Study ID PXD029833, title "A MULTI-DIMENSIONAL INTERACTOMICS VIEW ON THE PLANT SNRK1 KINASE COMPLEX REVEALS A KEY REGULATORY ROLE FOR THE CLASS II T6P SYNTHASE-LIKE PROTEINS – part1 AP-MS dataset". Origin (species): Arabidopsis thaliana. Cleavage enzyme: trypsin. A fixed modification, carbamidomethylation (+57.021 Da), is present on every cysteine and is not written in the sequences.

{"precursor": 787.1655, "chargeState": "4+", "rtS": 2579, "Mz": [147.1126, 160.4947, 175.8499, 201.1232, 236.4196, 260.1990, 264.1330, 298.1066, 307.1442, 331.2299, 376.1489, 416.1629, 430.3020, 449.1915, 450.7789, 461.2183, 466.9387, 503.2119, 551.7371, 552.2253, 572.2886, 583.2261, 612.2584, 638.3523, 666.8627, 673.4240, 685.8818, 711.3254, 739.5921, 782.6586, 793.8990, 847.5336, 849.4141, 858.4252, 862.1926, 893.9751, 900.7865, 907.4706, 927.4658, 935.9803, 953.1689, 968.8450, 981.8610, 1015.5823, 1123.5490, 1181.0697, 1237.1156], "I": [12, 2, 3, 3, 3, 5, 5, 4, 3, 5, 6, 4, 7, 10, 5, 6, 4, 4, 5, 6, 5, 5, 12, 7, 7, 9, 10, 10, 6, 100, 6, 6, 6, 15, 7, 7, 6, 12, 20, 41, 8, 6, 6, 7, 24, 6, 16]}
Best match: QYDGSGRPYPRPLVQVGPYDNLKDVALK (probable, 90%)
Modifications: none
Formula: C142H221N39O42
Backbone bonds with an ion: 11 of 27
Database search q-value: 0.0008
Precursor neutral mass: 3144.633 Da
Annotation:
m/z 147.1126: y1
m/z 260.1990: y2
m/z 331.2299: y3
m/z 430.3020: y4
m/z 673.4240: y6
m/z 450.7789: y8++
m/z 1015.5823: y9
m/z 638.3523: y11++
m/z 666.8627: y12++
m/z 793.8990: b14++
m/z 572.2886: b15+++
m/z 907.4706: b16++
m/z 935.9803: b17++
m/z 1123.5490: b20++
m/z 1237.1156: b22++
m/z 849.4141: b15-NH3++
m/z 927.4658: b17-NH3++
m/z 264.1330: a2
m/z 782.6586: p-H2O++++
m/z 376.1489: internal-PYD